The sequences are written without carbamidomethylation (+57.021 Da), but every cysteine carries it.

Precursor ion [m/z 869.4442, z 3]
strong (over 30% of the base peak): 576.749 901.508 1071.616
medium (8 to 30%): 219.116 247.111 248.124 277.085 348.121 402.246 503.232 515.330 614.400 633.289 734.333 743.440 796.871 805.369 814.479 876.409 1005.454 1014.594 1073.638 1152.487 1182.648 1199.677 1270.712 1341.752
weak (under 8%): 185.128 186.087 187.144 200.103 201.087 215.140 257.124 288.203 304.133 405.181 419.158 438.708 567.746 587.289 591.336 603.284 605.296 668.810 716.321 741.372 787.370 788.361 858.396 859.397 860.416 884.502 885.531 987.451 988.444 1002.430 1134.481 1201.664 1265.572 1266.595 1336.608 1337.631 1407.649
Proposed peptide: M[Oxidation]VGTSLEAAEM[Oxidation]LAAQGISAEVINLR (99%)
Mods: oxidation on M1 and oxidation on M11
Molecular formula: C109H188N30O39S2
Error: +0.6 ppm
Matched intensity: 78%
Bonds covered: 21 of 24
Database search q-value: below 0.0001
Taxon: Ectocarpus siliculosus
Order not fixed by the main ion series: M1-V2, S5-L6, L24-R25
Annotated peaks:
* 288.20 = y2
* 402.25 = y3
* 515.33 = y4
* 614.40 = y5
* 743.44 = y6
* 814.48 = y7
* 901.51 = y8
* 1014.59 = y9
* 1071.62 = y10
* 1199.68 = y11
* 1270.71 = y12
* 1341.75 = y13
* 247.11 = b2
* 304.13 = b3
* 405.18 = b4
* 605.30 = b6
* 734.33 = b7
* 805.37 = b8
* 876.41 = b9
* 1005.45 = b10
* 1152.49 = b11
* 1265.57 = b12
* 1336.61 = b13
* 1407.65 = b14
* 1182.65 = y11-NH3
* 591.34 = y11-H2O++
* 587.29 = b6-H2O
* 716.32 = b7-H2O
* 787.37 = b8-H2O
* 858.40 = b9-H2O
* 987.45 = b10-H2O
* 1134.48 = b11-H2O
* 219.12 = a2
* 185.13 = int LA
* 186.09 = int QG
* 200.10 = int AQ
* 201.09 = int EA
* 257.12 = int AQG
* 277.09 = int EM[Oxidation]
* 348.12 = int AEM[Oxidation]
* 419.16 = int AAEM[Oxidation]
* 859.40 = b9-H2O isotope

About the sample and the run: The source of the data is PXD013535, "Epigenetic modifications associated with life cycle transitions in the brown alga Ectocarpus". Species of origin: Ectocarpus siliculosus. Sample conditions: strain: Ec32; material: histones from isolated nuclei; extract: acid-extracted histones, SDS-PAGE gel band, protease digest. Enzymatic digestion was performed using trypsin. Note that the data were acquired on Q Exactive HF-X with HCD fragmentation.